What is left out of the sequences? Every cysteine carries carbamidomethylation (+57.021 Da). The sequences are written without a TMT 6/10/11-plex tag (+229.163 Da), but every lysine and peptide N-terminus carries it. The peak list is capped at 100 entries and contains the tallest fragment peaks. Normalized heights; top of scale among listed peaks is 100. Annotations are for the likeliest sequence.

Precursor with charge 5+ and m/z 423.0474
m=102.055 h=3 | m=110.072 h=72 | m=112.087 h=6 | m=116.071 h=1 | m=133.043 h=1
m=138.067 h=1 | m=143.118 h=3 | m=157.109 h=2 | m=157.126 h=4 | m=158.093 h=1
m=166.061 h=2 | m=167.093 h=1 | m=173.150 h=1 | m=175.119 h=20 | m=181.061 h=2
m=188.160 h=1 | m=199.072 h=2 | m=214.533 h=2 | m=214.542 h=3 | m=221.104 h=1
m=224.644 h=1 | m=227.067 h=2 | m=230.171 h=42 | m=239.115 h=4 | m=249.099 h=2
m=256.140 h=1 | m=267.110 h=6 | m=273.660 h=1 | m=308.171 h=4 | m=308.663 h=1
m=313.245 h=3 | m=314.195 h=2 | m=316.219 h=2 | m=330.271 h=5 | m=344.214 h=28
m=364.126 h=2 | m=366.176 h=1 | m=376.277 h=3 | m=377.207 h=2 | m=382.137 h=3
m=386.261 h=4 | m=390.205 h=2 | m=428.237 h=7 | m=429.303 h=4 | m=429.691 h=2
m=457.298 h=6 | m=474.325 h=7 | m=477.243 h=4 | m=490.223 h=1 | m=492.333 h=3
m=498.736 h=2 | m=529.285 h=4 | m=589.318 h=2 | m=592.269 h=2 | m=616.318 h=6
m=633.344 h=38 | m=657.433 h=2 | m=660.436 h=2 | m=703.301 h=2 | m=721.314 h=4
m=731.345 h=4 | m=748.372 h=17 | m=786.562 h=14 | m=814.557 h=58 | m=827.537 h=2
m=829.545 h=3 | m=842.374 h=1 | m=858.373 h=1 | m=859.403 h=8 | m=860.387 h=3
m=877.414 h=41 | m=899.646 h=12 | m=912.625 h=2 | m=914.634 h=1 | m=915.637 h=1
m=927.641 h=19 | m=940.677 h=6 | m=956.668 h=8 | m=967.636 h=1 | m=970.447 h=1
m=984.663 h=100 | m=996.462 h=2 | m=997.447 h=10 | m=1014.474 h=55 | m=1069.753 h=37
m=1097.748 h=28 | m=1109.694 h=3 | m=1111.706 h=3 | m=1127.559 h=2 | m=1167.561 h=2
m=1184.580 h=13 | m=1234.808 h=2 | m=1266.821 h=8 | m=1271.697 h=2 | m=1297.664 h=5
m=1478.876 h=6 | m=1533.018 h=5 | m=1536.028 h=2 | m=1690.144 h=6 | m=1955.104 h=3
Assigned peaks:
175.119: y1 +R
273.660: y4 2+ +TNR
633.344: y5 +S
748.372: y6 +D
877.414: y7 +E
1014.474: y8 +H
1127.559: y9 +I
1184.580: y10 +G
1297.664: y11 +L
344.214: b1 +N
457.298: b2 +L
814.557: b3 +K
927.641: b4 +L
984.663: b5 +G
1097.748: b6 +I
1234.808: b7 +H
1478.876: b9 +ED
157.109: y1-H2O
158.093: y1-NH3
314.195: y2-NH3
428.237: y3-NH3
529.285: y4-NH3
616.318: y5-NH3
308.171: y5-H2O 2+
308.663: y5-NH3 2+
731.345: y6-NH3
366.176: y6-NH3 2+
859.403: y7-H2O
860.387: y7-NH3
996.462: y8-H2O
997.447: y8-NH3
498.736: y8-H2O 2+
1167.561: y10-NH3
967.636: b5-NH3
316.219: a1
429.303: a2
786.562: a3
899.646: a4
956.668: a5
1069.753: a6
239.115: HE-CO internal
249.099: HE-H2O internal
267.110: HE internal
364.126: HED-H2O internal
382.137: HED internal
102.055: Imm-E
110.072: Imm-H
112.087: Imm-R-NH3
230.171: whole tag
Candidate sequences: {"NLKLGIHEDSTNRR": 0.99}
Modified residues: only the fixed ones
Calculated monoisotopic mass: 2110.2013 Da
Explained intensity: 84%
Bonds covered: 11 of 13
Residues the ladder does not order: T11-R13

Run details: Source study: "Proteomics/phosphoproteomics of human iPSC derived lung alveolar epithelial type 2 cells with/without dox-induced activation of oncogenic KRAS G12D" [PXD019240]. The sample under study is from Homo sapiens. Recorded for this sample: strain: iPSC line with NKX2-1 GFP and SFTPC tdTomato reporters; material: iPSC-derived alveolar epithelial type 2 cells; genotype: doxycycline-inducible KRAS G12D in AAVS1; extract: whole proteome; tmt mix: doxycycline vs vehicle. Digestion was done with trypsin. Instrument for these spectra: Q Exactive HF-X. Processing: isotope clusters collapsed and converted to charge 1; other peaks left as measured.